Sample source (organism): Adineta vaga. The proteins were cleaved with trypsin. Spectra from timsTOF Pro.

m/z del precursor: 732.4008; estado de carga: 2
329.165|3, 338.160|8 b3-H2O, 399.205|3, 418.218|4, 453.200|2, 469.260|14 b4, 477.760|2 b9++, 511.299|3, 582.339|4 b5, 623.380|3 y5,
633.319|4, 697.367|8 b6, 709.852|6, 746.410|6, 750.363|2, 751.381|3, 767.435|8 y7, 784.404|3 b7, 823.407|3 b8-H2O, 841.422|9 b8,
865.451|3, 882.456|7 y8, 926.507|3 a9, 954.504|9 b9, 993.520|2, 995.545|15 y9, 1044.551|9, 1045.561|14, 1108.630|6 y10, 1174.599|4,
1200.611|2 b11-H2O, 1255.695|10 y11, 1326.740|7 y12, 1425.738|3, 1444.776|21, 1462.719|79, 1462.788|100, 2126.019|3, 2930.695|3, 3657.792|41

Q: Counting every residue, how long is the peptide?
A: Residues: 13.

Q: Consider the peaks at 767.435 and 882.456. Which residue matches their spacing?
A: Measured gap 115.021 versus residue mass 115.027: a match to aspartate (D).

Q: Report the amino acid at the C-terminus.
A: Lysine, K.

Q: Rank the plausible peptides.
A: HAFIIDSGLYTVK, probability 99%

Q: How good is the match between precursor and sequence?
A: A theoretical m/z of 732.3983 puts the error at +3.4 ppm.

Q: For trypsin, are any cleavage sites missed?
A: Missed sites: 0.